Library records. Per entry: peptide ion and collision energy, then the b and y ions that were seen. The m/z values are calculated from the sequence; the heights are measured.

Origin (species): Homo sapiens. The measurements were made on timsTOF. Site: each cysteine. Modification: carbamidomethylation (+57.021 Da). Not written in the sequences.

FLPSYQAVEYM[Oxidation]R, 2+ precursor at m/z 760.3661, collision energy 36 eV
261.160 Th / 79 b2
358.213 Th / 100 b3
485.218 Th / 33 y3
614.260 Th / 45 y4
713.329 Th / 91 y5
736.366 Th / 70 b6
784.366 Th / 63 y6
912.424 Th / 31 y7
1075.488 Th / 36 y8
1162.520 Th / 24 y9
1259.573 Th / 19 y10

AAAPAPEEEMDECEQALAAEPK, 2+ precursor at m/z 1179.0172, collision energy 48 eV
214.119 Th / 35 b3
244.166 Th / 46 y2
311.171 Th / 38 b4
373.208 Th / 34 y3
382.208 Th / 92 b5
444.245 Th / 76 y4
479.261 Th / 22 b6
515.282 Th / 100 y5
608.304 Th / 33 b7
628.366 Th / 29 y6
699.404 Th / 27 y7
737.346 Th / 39 b8
827.462 Th / 37 y8
866.389 Th / 36 b9
956.505 Th / 37 y9
997.430 Th / 29 b10
1112.456 Th / 25 b11
1116.535 Th / 42 y10
1241.499 Th / 37 b12
1245.578 Th / 50 y11
1360.605 Th / 28 y12
1401.530 Th / 23 b13
1530.572 Th / 26 b14
1620.688 Th / 50 y14
1658.631 Th / 17 b15

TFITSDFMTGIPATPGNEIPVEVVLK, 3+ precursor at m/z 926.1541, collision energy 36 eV
249.123 Th / 12 b2
260.197 Th / 15 y2
359.265 Th / 8 y3
362.207 Th / 8 b3
392.252 Th / 16 y7 2+
458.334 Th / 15 y4
463.255 Th / 12 b4
550.287 Th / 15 b5
587.376 Th / 15 y5
647.374 Th / 100 y12 2+
665.314 Th / 10 b6
686.445 Th / 9 y6
697.898 Th / 9 y13 2+
781.943 Th / 24 y15 2+
783.497 Th / 29 y7
812.383 Th / 14 b7
838.485 Th / 11 y16 2+
866.996 Th / 7 y17 2+
896.582 Th / 11 y8
917.520 Th / 12 y18 2+
943.423 Th / 6 b8
983.040 Th / 5 y19 2+
1025.624 Th / 10 y9
1044.471 Th / 4 b9
1056.574 Th / 6 y20 2+
1101.492 Th / 17 b10
1114.088 Th / 14 y21 2+
1196.688 Th / 7 y11
1214.576 Th / 22 b11
1293.741 Th / 13 y12
1382.666 Th / 14 b13
1483.714 Th / 7 b14
1562.879 Th / 7 y15

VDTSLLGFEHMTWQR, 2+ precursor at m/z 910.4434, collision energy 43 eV
303.178 Th / 100 y2
316.150 Th / 78 b3
403.182 Th / 26 b4
489.257 Th / 34 y3
516.266 Th / 43 b5
590.305 Th / 63 y4
629.350 Th / 46 b6
686.372 Th / 43 b7
721.345 Th / 34 y5
833.440 Th / 40 b8
858.404 Th / 90 y6
987.447 Th / 37 y7
1134.515 Th / 21 y8
1191.536 Th / 49 y9
1230.582 Th / 49 b11
1304.620 Th / 27 y10
1331.630 Th / 33 b12
1417.704 Th / 38 y11
1645.768 Th / 43 b14

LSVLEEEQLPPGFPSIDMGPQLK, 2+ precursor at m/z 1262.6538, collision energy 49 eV
388.255 Th / 49 y3
485.308 Th / 17 y4
542.318 Th / 93 b5
542.330 Th / 64 y5
671.361 Th / 23 b6
673.370 Th / 53 y6
788.397 Th / 46 y7
928.462 Th / 40 b8
1041.546 Th / 81 b9
1085.566 Th / 100 y10
1483.761 Th / 38 y14

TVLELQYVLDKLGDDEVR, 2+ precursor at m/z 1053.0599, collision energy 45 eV
274.187 Th / 62 y2
403.230 Th / 42 y3
443.250 Th / 30 b4
518.257 Th / 62 y4
556.334 Th / 50 b5
633.284 Th / 47 y5
684.393 Th / 100 b6
690.305 Th / 98 y6
803.389 Th / 50 y7
847.456 Th / 27 b7
931.484 Th / 48 y8
946.524 Th / 43 b8
1046.511 Th / 62 y9
1059.609 Th / 45 b9
1159.595 Th / 42 y10
1174.635 Th / 25 b10
1258.664 Th / 39 y11
1415.814 Th / 21 b12
1421.727 Th / 59 y12
1472.836 Th / 60 b13
1549.786 Th / 73 y13
1587.863 Th / 32 b14

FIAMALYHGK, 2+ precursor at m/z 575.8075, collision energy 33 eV
332.197 Th / 88 b3
341.193 Th / 45 y3
504.257 Th / 44 y4
617.341 Th / 53 y5
688.378 Th / 100 y6
819.418 Th / 74 y7
890.455 Th / 66 y8
1003.539 Th / 20 y9

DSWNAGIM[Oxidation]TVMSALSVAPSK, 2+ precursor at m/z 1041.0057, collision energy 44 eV
234.145 Th / 19 y2
331.198 Th / 100 y3
402.235 Th / 23 y4
501.303 Th / 21 y5
503.188 Th / 14 b4
574.226 Th / 21 b5
588.335 Th / 18 y6
631.247 Th / 20 b6
701.419 Th / 29 y7
744.331 Th / 12 b7
772.456 Th / 24 y8
859.488 Th / 9 y9
891.367 Th / 17 b8
990.529 Th / 13 y10
1089.597 Th / 11 y11
1091.483 Th / 11 b10
1190.645 Th / 26 y12
1337.680 Th / 19 y13
1380.592 Th / 9 b13
1450.764 Th / 25 y14
1493.676 Th / 17 b14
1507.786 Th / 22 y15
1679.777 Th / 9 b16